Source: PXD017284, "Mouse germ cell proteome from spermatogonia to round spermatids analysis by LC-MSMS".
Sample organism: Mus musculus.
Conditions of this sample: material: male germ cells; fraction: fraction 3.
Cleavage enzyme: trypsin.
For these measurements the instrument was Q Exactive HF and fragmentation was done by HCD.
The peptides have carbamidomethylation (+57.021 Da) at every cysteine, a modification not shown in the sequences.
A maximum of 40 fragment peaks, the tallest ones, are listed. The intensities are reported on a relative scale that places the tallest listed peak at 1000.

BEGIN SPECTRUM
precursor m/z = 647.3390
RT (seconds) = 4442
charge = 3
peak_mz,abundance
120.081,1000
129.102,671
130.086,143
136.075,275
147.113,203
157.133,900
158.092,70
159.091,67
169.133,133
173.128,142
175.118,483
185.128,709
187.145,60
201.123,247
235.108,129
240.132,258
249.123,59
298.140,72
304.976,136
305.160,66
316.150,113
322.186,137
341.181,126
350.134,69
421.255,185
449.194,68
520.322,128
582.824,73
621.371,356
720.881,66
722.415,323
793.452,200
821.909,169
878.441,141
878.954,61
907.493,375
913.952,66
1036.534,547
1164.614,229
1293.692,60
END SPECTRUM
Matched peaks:
ion	m/z
y1	175.118
y2	322.186
y3	421.255
y4	520.322
y5	621.371
y6	722.415
y7	793.452
y8	907.493
y9	1036.534
y10	1164.614
y10^2+	582.824
y11	1293.692
y12^2+	720.881
y14^2+	821.909
y15^2+	878.441
y16^2+	913.952
b2	185.128
y1-NH3	158.092
y2-NH3	305.160
a2	157.133
internal LS-CO	173.128
internal LS	201.123
internal LSD-H2O	298.140
internal LSD	316.150
internal SDF	350.134
immonium F	120.081
Best hit: LALSDFEKENATTVVFR (0.99)
Formula: C87H138N22O28
Mass error: -5.1 ppm
Matched intensity: 74%
Cleavages seen: 15 of 16
Source protein: Kinetochore-associated protein 1 (Kntc1, Q8C3Y4)
Taxon: Mus musculus